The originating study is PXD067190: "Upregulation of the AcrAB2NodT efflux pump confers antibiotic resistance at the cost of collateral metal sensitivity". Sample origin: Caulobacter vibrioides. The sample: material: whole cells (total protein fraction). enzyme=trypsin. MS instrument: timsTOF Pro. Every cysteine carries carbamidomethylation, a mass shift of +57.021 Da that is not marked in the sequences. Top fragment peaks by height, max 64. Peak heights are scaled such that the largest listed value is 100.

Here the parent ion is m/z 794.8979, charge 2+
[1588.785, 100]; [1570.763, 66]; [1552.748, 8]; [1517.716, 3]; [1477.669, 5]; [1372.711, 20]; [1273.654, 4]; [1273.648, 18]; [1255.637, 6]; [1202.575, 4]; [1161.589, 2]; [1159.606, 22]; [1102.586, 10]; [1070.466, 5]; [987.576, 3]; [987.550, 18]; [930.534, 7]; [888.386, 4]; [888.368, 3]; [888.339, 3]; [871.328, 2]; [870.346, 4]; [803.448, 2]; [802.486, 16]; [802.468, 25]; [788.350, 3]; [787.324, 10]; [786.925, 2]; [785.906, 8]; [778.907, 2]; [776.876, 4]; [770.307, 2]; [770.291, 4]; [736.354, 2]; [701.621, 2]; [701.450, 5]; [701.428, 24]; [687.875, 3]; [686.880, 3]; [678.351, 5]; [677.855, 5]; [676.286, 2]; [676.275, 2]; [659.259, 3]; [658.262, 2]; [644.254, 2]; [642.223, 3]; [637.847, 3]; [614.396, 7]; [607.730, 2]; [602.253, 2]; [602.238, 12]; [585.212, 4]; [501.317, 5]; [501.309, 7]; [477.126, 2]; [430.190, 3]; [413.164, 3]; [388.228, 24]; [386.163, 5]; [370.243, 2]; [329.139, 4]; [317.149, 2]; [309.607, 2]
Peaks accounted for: 388.228 y3, 501.317 y4, 614.396 y5, 701.428 y6, 802.486 y7, 930.534 y8, 987.550 y9, 1102.586 y10, 1159.606 y11, 1273.648 y12, 1372.711 y13, 430.190 b4, 602.238 b6, 659.259 b7, 787.324 b8, 888.368 b9, 1255.637 y12-H2O, 677.855 y13-H2O++, 678.351 y13-NH3++, 413.164 b4-NH3, 585.212 b6-NH3, 770.291 b8-NH3, 870.346 b9-H2O, 871.328 b9-NH3, 1070.466 b11-H2O, 785.906 prec-H2O++, 1588.785 prec, 386.163 int(DVNG)
Best candidate: TDVNGDGQTSLINVR (high, 99%)
Modified residues: none
Explained intensity: 64%
Bonds covered: 11 of 14
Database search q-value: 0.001
Protein: TonB-dependent receptor (B7Z12_03610, A0A258DCH4)
Protein positions: 464-478
Taxon: Caulobacter vibrioides
Observed mass: 1587.781 Da
Termini: one end was not made by the enzyme
Residues the ladder does not order: T1-D2, N13-R15